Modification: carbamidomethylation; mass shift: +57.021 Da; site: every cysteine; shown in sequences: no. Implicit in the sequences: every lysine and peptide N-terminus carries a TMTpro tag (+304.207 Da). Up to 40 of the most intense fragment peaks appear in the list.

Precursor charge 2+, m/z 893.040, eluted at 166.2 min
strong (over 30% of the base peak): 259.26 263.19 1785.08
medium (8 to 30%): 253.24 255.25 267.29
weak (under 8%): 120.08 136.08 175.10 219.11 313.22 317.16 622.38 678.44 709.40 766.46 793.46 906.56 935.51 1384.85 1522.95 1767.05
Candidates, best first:
1. GFLSGLLDNIK: 0.90
Modified residues: only the fixed ones
Monoisotopic mass: 1784.0693 Da
Backbone bonds with an ion: 5 of 10
Precursor neutral mass: 1784.065 Da
Residues the ladder does not order: G1-L3, S4-G5, N9-K11
Ions assigned: {"678.44": "y3", "793.46": "y4", "906.56": "y5", "622.38": "b3", "766.46": "b5", "1785.08": "precursor", "120.08": "F immonium"}

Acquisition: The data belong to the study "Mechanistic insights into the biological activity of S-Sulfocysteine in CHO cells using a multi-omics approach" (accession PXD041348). Species sampled: Cricetulus griseus. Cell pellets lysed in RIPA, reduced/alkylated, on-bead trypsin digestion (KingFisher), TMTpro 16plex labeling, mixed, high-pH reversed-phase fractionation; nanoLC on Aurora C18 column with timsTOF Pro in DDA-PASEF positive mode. Experimental condition: run type: fraction series; strain: CHO-K1 GS; material: cells; extract: tryptic peptides, high pH reversed-phase fraction; fraction: fraction 4. Proteins were proteolysed with trypsin. Recorded on timsTOF Pro.